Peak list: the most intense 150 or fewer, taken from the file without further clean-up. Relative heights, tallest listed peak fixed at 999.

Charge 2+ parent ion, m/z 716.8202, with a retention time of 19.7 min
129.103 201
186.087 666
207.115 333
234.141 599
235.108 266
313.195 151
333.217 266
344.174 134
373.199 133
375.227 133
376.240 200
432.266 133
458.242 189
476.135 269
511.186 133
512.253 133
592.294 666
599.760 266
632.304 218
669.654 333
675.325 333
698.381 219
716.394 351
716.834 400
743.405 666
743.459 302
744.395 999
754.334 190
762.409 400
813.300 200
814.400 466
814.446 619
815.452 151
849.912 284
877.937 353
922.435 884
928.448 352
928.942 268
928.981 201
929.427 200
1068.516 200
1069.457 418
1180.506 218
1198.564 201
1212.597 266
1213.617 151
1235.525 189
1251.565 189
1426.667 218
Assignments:
234.141: y2
333.217: y3
432.266: y4
592.294: y5
762.409: y7
922.435: y8
1069.457: y9
1198.564: y10
599.760: y10(2+)
235.108: b2
511.186: b4
129.103: y1-18
744.395: y7-18
373.199: y7-17(2+)
1180.506: y10-18
207.115: a2
Suggested sequence: AYEM[Oxidation]C[Carbamidomethyl]GIC[Carbamidomethyl]VVSK, 99%
Molecular formula: C59H97N15O20S3
Mass error: +4.3 ppm
Explained intensity: 40%
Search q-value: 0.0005
Protein match: Innexin (inx, A0A075A425)
Taxon: Opisthorchis viverrini

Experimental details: The sample originates from Opisthorchis viverrini. Digestion protease: trypsin. Instrument: TripleTOF 6600.